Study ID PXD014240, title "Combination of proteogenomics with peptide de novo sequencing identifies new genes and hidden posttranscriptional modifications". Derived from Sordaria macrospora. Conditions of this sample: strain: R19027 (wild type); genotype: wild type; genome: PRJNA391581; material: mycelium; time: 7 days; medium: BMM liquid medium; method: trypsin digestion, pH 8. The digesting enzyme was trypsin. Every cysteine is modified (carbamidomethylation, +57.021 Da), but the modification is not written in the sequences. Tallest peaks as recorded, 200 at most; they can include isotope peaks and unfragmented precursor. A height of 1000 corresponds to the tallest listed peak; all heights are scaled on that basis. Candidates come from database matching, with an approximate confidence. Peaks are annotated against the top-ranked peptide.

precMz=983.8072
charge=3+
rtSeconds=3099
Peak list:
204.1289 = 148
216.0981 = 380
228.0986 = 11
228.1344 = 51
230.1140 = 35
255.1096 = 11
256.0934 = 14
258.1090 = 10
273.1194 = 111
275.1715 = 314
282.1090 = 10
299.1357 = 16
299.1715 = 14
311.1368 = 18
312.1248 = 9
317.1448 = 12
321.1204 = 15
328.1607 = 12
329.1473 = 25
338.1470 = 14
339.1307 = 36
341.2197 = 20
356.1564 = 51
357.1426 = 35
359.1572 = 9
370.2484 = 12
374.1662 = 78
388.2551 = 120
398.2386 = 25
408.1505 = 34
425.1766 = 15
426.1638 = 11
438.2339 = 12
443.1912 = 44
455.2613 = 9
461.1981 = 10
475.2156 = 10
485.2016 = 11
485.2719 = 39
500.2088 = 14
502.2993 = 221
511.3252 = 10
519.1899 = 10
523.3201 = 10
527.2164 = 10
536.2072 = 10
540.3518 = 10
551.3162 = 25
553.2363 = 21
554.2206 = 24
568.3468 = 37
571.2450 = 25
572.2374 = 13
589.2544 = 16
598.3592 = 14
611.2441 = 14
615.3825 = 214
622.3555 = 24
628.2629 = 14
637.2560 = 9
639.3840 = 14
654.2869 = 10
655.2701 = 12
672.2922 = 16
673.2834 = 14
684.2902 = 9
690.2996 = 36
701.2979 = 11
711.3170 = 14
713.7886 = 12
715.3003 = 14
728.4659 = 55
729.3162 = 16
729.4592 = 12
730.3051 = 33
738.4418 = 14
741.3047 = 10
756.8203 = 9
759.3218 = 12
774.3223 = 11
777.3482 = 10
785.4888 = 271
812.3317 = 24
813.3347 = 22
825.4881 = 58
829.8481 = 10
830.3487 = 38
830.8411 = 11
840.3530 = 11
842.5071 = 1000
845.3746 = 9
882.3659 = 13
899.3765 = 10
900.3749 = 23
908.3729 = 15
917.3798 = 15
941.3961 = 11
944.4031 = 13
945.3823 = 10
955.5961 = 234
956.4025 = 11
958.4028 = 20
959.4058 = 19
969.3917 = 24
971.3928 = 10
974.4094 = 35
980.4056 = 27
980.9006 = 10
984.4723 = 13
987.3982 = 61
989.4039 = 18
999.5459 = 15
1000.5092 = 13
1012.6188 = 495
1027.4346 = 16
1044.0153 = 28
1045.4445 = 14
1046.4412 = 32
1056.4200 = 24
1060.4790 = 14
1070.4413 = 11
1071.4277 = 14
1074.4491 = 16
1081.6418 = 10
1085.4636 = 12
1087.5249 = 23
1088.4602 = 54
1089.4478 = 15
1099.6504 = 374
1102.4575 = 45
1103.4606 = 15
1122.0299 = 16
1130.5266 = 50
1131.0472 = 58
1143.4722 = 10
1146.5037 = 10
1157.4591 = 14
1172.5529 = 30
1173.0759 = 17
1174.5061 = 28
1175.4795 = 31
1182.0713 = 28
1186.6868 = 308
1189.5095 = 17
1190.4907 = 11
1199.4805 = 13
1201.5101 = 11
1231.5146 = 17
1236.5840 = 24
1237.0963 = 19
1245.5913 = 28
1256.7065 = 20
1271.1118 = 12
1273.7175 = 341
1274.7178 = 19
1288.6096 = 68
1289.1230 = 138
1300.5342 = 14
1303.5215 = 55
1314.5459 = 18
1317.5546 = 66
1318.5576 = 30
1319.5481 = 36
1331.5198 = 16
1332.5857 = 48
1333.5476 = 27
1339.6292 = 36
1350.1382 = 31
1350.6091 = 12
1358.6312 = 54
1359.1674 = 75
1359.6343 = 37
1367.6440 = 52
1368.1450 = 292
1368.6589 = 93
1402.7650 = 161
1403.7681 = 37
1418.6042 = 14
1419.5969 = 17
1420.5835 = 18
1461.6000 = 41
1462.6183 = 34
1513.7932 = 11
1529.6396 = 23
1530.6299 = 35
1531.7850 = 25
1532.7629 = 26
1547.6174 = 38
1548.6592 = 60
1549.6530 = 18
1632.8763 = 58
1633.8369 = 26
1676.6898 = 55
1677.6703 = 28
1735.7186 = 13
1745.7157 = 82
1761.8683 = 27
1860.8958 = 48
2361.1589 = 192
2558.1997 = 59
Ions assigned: 275.1715 (y3); 388.2551 (y4); 502.2993 (y5); 615.3825 (y6); 728.4659 (y7); 785.4888 (y8); 842.5071 (y9); 955.5961 (y10); 1012.6188 (y11); 1099.6504 (y12); 1186.6868 (y13); 1273.7175 (y14); 1402.7650 (y15); 1531.7850 (y16); 2361.1589 (y24); 1288.6096 (y26^2+); 1367.6440 (y28^2+); 216.0981 (b2); 273.1194 (b3); 374.1662 (b4); 461.1981 (b5); 589.2544 (b6); 690.2996 (b7); 777.3482 (b8); 1088.4602 (b11); 1189.5095 (b12); 1317.5546 (b13); 1418.6042 (b14); 774.3223 (b15^2+); 1676.6898 (b16); 882.3659 (b17^2+); 969.3917 (b19^2+); 485.2719 (y5-NH3); 598.3592 (y6-NH3); 825.4881 (y9-NH3); 1081.6418 (y12-H2O); 1256.7065 (y14-NH3); 1513.7932 (y16-H2O); 1122.0299 (y23-NH3^2+); 1172.5529 (y24-NH3^2+); 1236.5840 (y25-NH3^2+); 2558.1997 (y26-H2O); 1358.6312 (y28-H2O^2+); 1359.1674 (y28-NH3^2+); 255.1096 (b3-H2O); 256.0934 (b3-NH3); 356.1564 (b4-H2O); 357.1426 (b4-NH3); 443.1912 (b5-H2O); 571.2450 (b6-H2O); 572.2374 (b6-NH3); 672.2922 (b7-H2O); 673.2834 (b7-NH3); 759.3218 (b8-H2O); 1070.4413 (b11-H2O); 1071.4277 (b11-NH3); 1300.5342 (b13-NH3); 701.2979 (b14-NH3^2+); 1529.6396 (b15-H2O); 1530.6299 (b15-NH3); 829.8481 (b16-H2O^2+); 830.3487 (b16-NH3^2+); 1745.7157 (b17-H2O); 917.3798 (b18-NH3^2+); 989.4039 (b20-NH3^2+); 1045.4445 (b21-H2O^2+); 1074.4491 (b22-NH3^2+); 1102.4575 (b23-H2O^2+); 228.1344 (int LN); 230.1140 (int QT); 299.1357 (int TSQ-H2O); 299.1715 (int NIA); 317.1448 (int TSQ); 341.2197 (int LLN); 359.1572 (int QTQ(deam)); 398.2386 (int GLLN); 1237.0963 (y25-NH3^2+ 13C); 1274.7178 (y14 13C); 1318.5576 (b13 13C); 1403.7681 (y15 13C); 1419.5969 (b14 13C)
Putative IDs:
#1 SQGTSQTSSSHTQTQ(deam)ESSSGLGGLLNIAGK	0.60
#2 SQGTSQTSSSHTQ(deam)TQESSSGLGGLLNIAGK	0.35
Species: Sordaria macrospora; Measured neutral mass: 2948.400 Da